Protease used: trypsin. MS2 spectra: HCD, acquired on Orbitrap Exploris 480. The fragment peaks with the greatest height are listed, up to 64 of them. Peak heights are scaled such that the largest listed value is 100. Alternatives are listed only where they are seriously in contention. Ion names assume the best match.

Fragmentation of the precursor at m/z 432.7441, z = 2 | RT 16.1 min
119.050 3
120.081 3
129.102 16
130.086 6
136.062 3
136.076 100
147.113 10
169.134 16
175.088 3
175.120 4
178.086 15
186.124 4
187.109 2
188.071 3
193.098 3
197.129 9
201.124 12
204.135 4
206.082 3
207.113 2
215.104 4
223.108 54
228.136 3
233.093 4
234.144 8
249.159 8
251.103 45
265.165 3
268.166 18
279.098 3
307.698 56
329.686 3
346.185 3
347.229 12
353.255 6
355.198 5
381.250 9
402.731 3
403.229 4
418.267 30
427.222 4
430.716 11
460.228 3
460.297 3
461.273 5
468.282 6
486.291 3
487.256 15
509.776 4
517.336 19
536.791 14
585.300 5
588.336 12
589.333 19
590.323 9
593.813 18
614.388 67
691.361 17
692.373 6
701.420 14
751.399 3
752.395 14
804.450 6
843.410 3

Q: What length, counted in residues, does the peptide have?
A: Residues: 8.

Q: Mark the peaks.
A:
147.113	y1
234.144	y2
347.229	y3
418.267	y4
517.336	y5
614.388	y6
307.698	y6²⁺
701.420	y7
251.103	b2
129.102	y1-H2O
130.086	y1-NH3
201.124	y4-NH3²⁺
233.093	b2-H2O
223.108	a2
169.134	PV-CO internal
197.129	PV internal
268.166	PVA internal
355.198	SPVA internal
381.250	PVAL internal
468.282	PVALS internal
136.076	immonium Y

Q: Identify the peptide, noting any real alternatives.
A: YSPVALSK
Match probability: 99%
Other contenders: none in contention

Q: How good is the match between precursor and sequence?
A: Calculated m/z: 432.7449; error: -1.9 ppm.